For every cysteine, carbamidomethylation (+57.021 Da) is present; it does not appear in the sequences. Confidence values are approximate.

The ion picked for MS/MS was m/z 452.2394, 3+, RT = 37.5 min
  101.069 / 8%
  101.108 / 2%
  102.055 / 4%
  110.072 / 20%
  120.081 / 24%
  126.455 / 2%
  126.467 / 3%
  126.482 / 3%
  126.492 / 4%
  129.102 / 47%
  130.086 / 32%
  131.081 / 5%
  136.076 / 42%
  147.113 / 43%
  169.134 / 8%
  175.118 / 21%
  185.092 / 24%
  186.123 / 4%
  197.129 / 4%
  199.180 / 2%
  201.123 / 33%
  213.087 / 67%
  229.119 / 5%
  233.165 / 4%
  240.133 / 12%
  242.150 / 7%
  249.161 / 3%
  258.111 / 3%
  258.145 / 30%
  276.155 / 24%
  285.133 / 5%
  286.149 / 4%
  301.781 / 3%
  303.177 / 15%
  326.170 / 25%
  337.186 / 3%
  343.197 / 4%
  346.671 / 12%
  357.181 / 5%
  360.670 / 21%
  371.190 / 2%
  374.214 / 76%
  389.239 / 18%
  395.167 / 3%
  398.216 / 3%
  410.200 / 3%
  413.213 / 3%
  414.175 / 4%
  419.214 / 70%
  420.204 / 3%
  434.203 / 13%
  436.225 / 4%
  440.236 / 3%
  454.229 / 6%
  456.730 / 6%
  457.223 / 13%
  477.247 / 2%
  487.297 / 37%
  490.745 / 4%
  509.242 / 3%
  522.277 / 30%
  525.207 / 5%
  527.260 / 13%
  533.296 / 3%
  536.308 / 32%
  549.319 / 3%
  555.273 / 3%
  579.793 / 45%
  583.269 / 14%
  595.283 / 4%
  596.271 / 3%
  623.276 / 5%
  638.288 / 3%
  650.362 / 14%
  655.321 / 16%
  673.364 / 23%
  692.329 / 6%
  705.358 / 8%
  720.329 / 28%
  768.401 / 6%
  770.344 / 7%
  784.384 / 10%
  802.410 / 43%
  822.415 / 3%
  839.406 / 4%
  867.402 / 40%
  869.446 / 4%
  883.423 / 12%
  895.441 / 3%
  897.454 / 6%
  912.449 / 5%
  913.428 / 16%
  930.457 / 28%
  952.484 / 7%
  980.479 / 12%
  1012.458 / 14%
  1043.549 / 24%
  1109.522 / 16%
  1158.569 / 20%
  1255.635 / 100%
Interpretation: VPDLQEHFIEK
Probability correct: 99%
PTMs: none
Mass error: +2.6 ppm
Intensity explained: 64%
Backbone bonds with an ion: 10 of 10
From protein: AP-1 complex subunit gamma (SMACR_04465, A0A8S8ZWY4)
Species: Sordaria macrospora
Measured neutral mass: 1353.696 Da
Fragment assignments: [(101.069, "imm Q"), (101.108, "imm K"), (102.055, "imm E"), (110.072, "imm H"), (120.081, "imm F"), (129.102, "y1-H2O"), (130.086, "y1-NH3"), (147.113, "y1"), (169.134, "a2"), (185.092, "internal PD-CO"), (197.129, "b2"), (201.123, "internal DL-CO"), (213.087, "internal PD"), (229.119, "internal DL"), (242.150, "internal LQ"), (258.145, "y2-H2O"), (276.155, "y2"), (285.133, "internal HF"), (326.170, "internal PDL"), (337.186, "y5++"), (371.190, "internal LQE"), (389.239, "y3"), (395.167, "internal QEH"), (398.216, "internal HFI"), (410.200, "b7++"), (414.175, "internal EHF"), (419.214, "y10+++"), (454.229, "internal PDLQ"), (456.730, "y7-H2O++"), (457.223, "y7-NH3++"), (522.277, "y8++"), (527.260, "internal EHFI"), (536.308, "y4"), (579.793, "y9++"), (583.269, "internal PDLQE"), (673.364, "y5"), (720.329, "internal PDLQEH"), (802.410, "y6"), (912.449, "y7-H2O"), (913.428, "y7-NH3"), (930.457, "y7"), (1043.549, "y8"), (1158.569, "y9"), (1255.635, "y10")]

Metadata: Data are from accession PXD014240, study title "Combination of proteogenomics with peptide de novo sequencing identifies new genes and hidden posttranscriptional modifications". The sample analysed here came from Sordaria macrospora. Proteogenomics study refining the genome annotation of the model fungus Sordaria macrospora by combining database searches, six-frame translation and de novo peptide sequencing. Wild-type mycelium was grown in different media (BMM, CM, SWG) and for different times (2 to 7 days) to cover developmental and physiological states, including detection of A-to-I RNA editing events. Experimental condition: strain: R19027 (wild type); genotype: wild type; genome: PRJNA391581; material: mycelium; time: 7 days; medium: BMM liquid medium; method: trypsin digestion, pH 8. Digestion enzyme: trypsin.